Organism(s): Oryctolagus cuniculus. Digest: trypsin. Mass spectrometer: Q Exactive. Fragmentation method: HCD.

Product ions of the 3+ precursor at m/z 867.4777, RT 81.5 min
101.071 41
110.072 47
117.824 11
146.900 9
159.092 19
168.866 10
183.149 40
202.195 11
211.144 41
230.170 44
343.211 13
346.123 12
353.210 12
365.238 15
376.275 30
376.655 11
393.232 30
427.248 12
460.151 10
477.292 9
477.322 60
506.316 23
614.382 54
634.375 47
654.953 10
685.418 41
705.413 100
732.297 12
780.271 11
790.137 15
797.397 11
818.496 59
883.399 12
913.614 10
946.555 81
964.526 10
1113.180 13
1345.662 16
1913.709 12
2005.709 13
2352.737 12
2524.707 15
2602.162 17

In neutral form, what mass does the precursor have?
Mass (neutral) 2599.411 Da, computed as (m/z − 1.00728) × 3.

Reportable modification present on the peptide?
Yes, the peptide bears a TMT 6/10/11-plex tag on the N-terminus and a TMT 6/10/11-plex tag on K18.

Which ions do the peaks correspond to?
y(1) +K(tmt) at 376.275, y(2) +T at 477.322, y(3) +H at 614.382, y(4) +A at 685.418, y(4)²⁺ at 343.211, y(9) at 1345.662, b(1) +(tmt)-Y at 393.232, b(2) +L at 506.316, b(3) +Q at 634.375, b(4) +A at 705.413, b(5) +L at 818.496, b(6) +Q at 946.555, y(5)-H2O²⁺ at 427.248, a(1) at 365.238, PI-CO internal at 183.149, PI internal at 211.144, SEE internal at 346.123, immonium Q at 101.071, immonium H at 110.072, immonium W at 159.092, whole tag at 230.170

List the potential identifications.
{"(tmt)-YLQALQPIVSEEEWAHTK(tmt)": "firm, 99%"}

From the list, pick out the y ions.
y1, y2, y3, y4 and y9.